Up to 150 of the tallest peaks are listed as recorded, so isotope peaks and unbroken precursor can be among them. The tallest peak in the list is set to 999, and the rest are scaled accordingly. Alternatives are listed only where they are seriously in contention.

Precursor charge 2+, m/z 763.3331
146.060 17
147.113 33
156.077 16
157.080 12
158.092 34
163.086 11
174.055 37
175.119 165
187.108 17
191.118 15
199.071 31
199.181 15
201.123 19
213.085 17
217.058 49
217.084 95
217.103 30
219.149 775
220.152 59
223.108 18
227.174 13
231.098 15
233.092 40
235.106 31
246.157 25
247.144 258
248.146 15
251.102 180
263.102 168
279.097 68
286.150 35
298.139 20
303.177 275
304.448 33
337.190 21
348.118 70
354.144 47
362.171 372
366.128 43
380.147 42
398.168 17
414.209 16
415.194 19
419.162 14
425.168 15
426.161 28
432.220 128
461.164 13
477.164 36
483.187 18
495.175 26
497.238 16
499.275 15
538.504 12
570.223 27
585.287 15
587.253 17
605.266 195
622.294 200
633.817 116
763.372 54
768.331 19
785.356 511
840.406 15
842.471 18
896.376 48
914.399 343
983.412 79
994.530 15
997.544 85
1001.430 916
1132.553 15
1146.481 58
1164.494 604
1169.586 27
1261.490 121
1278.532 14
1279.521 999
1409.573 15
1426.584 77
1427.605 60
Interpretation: VFDYSEYW[Trp->Kynurenin]EGAR
ID confidence: good, 90%
Mods: oxidation to kynurenine on W8; Chemical formula: C70H92N16O23; Intensity explained: 84%; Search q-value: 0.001; Precursor neutral mass: 1524.652 Da; Order not shown by the fragments: none
Peak assignments: 175.119 -> y1, 246.157 -> y2, 303.177 -> y3, 432.220 -> y4, 622.294 -> y5, 785.356 -> y6, 914.399 -> y7, 1001.430 -> y8, 1164.494 -> y9, 1279.521 -> y10, 1426.584 -> y11, 247.144 -> b2, 362.171 -> b3, 158.092 -> y1-NH3, 286.150 -> y3-NH3, 414.209 -> y4-H2O, 415.194 -> y4-NH3, 605.266 -> y5-NH3, 768.331 -> y6-NH3, 983.412 -> y8-H2O, 1146.481 -> y9-H2O, 1409.573 -> y11-NH3, 219.149 -> a2, 223.108 -> internal-YS-CO, 233.092 -> internal-YS-H2O, 235.106 -> internal-FD-CO, 251.102 -> internal-YS, 263.102 -> internal-FD, 279.097 -> internal-DY, 348.118 -> internal-DYS-H2O, 354.144 -> internal-YW[Trp->Kynurenin], 366.128 -> internal-DYS, 380.147 -> internal-YSE, 483.187 -> internal-EYW[Trp->Kynurenin], 495.175 -> internal-DYSE, 570.223 -> internal-SEYW[Trp->Kynurenin], 220.152 -> a2 13C, 248.146 -> b2 13C

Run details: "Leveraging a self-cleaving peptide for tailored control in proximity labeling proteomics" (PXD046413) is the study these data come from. The specimen is from Homo sapiens. Protease: trypsin. The instrument used was Q Exactive HF. Fragment m/z values are singly charged equivalents where a charge could be assigned, and as recorded otherwise.